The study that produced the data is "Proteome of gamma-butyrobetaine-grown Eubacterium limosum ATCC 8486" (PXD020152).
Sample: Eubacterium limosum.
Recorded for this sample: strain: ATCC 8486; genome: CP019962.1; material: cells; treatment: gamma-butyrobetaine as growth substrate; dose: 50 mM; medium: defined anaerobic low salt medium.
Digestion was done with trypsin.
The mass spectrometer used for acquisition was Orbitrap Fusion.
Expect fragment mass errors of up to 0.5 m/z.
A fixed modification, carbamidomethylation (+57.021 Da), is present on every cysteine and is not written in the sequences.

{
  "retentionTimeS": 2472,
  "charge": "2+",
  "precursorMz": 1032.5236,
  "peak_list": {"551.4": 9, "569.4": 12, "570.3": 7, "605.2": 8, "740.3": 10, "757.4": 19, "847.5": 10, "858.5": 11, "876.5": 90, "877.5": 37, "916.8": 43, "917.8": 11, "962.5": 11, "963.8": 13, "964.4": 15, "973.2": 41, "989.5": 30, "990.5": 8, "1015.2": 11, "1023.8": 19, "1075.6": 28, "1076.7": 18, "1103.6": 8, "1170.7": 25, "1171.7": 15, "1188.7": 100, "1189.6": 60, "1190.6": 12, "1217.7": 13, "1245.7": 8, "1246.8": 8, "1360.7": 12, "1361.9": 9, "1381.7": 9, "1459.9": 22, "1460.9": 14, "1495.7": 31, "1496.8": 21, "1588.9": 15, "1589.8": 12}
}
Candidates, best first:
- IIQTLDYDLIGDVENELT (99%)
Theoretical neutral mass: 2063.0310 Da | Error: +0.8 ppm | Share of listed intensity explained: 76% | Bond coverage: 9 of 17 | Protein match: Ribosomal protein uS12 methylthiotransferase RimO (rimO, A0AAC9QWS1) | Organism: Eubacterium limosum | Order not fixed by the main ion series: I1-L5, D6-Y7, N15-T18
Peak identities: b5-H2O at 551.4, b5 at 569.4, y5 at 605.2, b7 at 847.5, y8-H2O at 858.5, y8 at 876.5, y8 isotope at 877.5, b8 at 962.5, y9 at 989.5, y9 isotope at 990.5, prec-H2O 2+ at 1023.8, b9 at 1075.6, b9 isotope at 1076.7, b10-H2O at 1170.7, b10-H2O isotope at 1171.7, b10 at 1188.7, b10 isotope at 1189.6, y11 at 1217.7, b11 at 1245.7, b12 at 1360.7, b12 isotope at 1361.9, b13 at 1459.9, b13 isotope at 1460.9, y13 at 1495.7, y13 isotope at 1496.8, b14 at 1588.9, b14 isotope at 1589.8